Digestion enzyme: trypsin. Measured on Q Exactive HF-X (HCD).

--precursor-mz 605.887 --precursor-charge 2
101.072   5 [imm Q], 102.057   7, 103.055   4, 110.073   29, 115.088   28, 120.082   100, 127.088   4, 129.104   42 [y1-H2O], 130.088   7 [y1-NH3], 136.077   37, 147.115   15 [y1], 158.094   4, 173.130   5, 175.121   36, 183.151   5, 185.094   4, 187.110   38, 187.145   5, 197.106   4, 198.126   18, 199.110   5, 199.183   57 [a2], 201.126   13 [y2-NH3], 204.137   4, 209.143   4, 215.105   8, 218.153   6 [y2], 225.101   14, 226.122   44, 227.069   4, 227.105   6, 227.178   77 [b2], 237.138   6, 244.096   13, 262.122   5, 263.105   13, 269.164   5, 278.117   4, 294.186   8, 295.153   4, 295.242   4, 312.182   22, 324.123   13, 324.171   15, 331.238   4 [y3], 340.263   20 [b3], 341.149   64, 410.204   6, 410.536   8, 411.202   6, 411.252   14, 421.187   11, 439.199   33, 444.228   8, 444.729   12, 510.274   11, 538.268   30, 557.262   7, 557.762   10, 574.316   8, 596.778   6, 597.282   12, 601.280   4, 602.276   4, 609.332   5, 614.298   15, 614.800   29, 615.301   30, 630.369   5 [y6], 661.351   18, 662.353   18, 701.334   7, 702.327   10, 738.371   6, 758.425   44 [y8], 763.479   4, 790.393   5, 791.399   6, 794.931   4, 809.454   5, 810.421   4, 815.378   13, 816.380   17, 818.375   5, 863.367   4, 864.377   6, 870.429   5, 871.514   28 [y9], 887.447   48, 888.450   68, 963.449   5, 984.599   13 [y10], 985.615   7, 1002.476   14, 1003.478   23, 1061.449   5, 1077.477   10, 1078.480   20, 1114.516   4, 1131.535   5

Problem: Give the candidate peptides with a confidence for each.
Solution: LLILGANGQIAK [99%]
Probable co-eluting peptide: DVSHVYNFDIPQDPESYVHR (4+, m/z 605.04): y1 175.121, b2 215.105, y2 312.182, y3 411.252, b4 439.199, b5 538.268, y4 574.316, y5 661.351, b6 701.334, y6 790.393, b7 815.378, y7 887.447, y8 1002.476, b9 1077.477